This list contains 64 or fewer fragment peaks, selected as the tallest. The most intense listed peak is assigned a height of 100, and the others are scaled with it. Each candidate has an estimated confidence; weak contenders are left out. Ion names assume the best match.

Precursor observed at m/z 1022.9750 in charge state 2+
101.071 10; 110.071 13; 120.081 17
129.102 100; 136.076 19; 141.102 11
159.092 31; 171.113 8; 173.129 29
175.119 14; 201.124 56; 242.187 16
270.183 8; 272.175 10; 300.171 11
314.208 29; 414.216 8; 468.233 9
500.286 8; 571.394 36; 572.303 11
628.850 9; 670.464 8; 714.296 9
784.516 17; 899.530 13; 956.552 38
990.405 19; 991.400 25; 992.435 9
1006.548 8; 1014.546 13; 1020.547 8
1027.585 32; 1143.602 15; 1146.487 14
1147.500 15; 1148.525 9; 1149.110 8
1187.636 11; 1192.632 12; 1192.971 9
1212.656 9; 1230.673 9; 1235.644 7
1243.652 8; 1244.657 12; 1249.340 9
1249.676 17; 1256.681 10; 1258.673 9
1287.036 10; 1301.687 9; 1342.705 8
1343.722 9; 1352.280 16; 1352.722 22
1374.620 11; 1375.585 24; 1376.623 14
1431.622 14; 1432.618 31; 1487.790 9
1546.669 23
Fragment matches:
mz,ion
468.233,y4
714.296,y6
990.405,y8
1146.487,y10
1431.622,y13
201.124,b2
314.208,b3
500.286,b4
129.102,y1-H2O
173.129,a2
414.216,int LWN
120.081,imm F
159.092,imm W
1147.500,y10 isotope
Candidate sequences:
- TVLWNGPMGVFEMDCFAK [high]
Mods: none; Calculated mass: 2043.9257 Da; Share of listed intensity explained: 34%; Bonds covered: 8 of 17; Protein's organism: Akkermansia muciniphila; Stretches of unproven order: T1-V2, G6-M8, G9-V10, F11-E12, M13-D14, C15-K18

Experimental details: The specimen is from Akkermansia muciniphila ATCC BAA-835. Experimental condition: strain: MucT (ATCC BAA-835); material: cells; medium: basal medium; treatment: vehicle control; time: 21 h. The proteins were cleaved with trypsin. Setup: Orbitrap Exploris 480, HCD.